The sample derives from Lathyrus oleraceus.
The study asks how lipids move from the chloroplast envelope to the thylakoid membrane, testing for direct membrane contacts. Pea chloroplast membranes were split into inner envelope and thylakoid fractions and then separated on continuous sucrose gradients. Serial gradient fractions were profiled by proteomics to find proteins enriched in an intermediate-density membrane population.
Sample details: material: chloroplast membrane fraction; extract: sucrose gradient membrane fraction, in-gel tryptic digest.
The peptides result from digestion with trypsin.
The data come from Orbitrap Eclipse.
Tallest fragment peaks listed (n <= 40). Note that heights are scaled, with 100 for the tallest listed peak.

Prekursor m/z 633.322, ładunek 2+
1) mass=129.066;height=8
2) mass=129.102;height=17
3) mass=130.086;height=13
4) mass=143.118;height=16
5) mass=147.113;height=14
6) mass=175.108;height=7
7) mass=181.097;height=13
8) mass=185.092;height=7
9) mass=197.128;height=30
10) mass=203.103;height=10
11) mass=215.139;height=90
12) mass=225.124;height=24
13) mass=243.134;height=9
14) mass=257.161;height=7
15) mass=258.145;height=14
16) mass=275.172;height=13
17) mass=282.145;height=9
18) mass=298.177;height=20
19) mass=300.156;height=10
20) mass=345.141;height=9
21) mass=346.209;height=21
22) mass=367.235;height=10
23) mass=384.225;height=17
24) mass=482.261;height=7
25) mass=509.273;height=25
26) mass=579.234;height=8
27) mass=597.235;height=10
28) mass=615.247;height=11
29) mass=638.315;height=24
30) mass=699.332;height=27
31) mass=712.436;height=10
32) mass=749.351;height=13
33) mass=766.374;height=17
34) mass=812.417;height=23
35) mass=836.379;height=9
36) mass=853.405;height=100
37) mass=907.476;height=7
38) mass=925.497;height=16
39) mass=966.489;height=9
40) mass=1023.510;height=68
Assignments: 853.41 = y7 | 215.14 = a2 | 1023.51 = y9 | 509.27 = y4 | 225.12 = b2-H2O | 638.32 = y5 | 346.21 = y3 | 766.37 = y6 | 129.10 = y1-H2O | 258.15 = y2-NH3 | 147.11 = y1 | 130.09 = y1-NH3 | 749.35 = y6-NH3 | 275.17 = y2 | 300.16 = b3 | 966.49 = y8 | 282.15 = b3-H2O | 345.14 = internal SQE | 836.38 = y7-NH3 | 243.13 = b2 | 482.26 = b5-H2O | 257.16 = y2-H2O
Peptide call: EIGLSQEYAQK [high, 99%]
Formula: C55H88N14O20
Monoisotopic mass: 1264.6299 Da
Backbone bonds with an ion: 9 of 10
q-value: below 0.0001
Observed mass: 1264.629 Da